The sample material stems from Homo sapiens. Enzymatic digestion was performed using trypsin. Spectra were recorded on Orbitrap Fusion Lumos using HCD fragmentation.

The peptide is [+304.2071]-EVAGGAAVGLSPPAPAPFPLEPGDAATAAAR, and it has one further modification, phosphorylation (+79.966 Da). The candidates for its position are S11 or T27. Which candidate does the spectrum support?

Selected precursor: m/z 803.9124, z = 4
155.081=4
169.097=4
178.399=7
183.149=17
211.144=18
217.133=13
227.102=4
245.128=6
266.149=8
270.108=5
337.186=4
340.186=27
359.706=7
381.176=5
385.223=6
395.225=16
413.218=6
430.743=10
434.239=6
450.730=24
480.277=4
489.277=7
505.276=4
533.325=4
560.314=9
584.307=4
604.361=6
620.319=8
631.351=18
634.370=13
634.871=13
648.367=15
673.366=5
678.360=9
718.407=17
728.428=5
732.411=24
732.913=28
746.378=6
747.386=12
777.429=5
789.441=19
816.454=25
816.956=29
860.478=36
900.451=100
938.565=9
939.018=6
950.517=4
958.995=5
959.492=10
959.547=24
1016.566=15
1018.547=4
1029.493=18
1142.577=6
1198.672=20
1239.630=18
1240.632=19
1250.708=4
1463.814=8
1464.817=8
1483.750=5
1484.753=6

Answer: S11 ([+304.2071]-EVAGGAAVGLS[+79.9663]PPAPAPFPLEPGDAATAAAR). With the modification on S11 there is a fit to y_10^2+ at 450.730, y_7 at 631.351 and y_10 at 900.451; with it on T27 there is not.

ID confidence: 0.99
Ion assignments: y_5 at 489.28; y_6 at 560.31; y_7 at 631.35; y_8 at 746.38; y_10 at 900.45; y_10^2+ at 450.73; y_11 at 1029.49; y_12 at 1142.58; y_13 at 1239.63; y_13^2+ at 620.32; y_15 at 1483.75; y_20^2+ at 959.00; b_2 at 533.33; b_3 at 604.36; b_5 at 718.41; b_6 at 789.44; b_7 at 860.48; b_8 at 959.55; b_9 at 1016.57; b_11-H3PO4 at 1198.67; b_14-H3PO4 at 1463.81; PG internal at 155.08; PA internal at 169.10; PL-CO internal at 183.15; PL internal at 211.14; PF-CO internal at 217.13; EP internal at 227.10; PF internal at 245.13; PPA internal at 266.15; PGD internal at 270.11; PAPA internal at 337.19; PLE internal at 340.19; PAPF internal at 413.22; PPAPA internal at 434.24; PFPLE internal at 584.31; y_20^2+ isotope at 959.49; y_13 isotope at 1240.63; b_14-H3PO4 isotope at 1464.82; y_15 isotope at 1484.75